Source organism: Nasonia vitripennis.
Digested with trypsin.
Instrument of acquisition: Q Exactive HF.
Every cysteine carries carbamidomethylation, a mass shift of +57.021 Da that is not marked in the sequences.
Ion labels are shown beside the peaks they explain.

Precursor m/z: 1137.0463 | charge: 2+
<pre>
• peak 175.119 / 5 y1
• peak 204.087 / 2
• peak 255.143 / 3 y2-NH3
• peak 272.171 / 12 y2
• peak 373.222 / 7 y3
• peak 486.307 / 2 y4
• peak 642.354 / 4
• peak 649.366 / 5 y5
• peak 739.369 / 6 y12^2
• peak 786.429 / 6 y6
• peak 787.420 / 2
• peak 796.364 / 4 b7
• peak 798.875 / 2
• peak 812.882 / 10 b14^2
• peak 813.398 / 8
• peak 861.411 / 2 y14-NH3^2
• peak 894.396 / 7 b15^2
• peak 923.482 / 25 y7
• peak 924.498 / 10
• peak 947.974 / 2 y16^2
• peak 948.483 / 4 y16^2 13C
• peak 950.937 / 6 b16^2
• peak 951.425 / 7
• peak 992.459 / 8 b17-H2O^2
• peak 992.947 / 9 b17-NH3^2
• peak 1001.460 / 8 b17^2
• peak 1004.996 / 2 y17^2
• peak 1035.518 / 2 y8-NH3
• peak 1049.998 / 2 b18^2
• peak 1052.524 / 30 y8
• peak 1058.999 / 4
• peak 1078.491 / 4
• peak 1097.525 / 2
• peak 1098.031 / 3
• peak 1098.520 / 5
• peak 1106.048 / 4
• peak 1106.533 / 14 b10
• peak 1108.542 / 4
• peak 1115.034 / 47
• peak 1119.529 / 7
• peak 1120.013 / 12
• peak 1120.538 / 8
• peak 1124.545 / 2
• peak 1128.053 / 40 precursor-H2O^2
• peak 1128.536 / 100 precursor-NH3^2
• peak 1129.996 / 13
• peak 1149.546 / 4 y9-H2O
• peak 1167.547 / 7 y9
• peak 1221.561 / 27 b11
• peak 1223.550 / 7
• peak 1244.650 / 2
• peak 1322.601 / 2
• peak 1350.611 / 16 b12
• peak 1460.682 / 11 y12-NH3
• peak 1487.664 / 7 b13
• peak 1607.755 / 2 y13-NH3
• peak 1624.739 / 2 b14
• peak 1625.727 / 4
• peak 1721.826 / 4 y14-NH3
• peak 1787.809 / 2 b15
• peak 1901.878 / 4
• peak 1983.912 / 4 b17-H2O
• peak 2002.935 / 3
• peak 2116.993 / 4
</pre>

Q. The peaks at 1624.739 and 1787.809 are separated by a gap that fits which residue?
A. The spacing comes out at 163.070. That corresponds to tyrosine (Y), residue mass 163.063.

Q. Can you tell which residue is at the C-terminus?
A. Residue: arginine (R).

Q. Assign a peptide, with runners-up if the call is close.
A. YTNGVNFPGRDEHHYITPR
Est. probability: 0.99
Not ruled out: n/a

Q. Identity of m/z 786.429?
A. m/z: 786.429 | Ion: y6 | Description: the last 6 residues (HYITPR), charge 1+

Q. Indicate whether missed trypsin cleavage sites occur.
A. 1 left uncut: after R10.

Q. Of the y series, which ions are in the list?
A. y1, y2, y3, y4, y5, y6, y7, y8, y9, y12, y16 and y17.

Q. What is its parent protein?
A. Uncharacterized protein (A0A7M7G0T6), residues 309 to 327.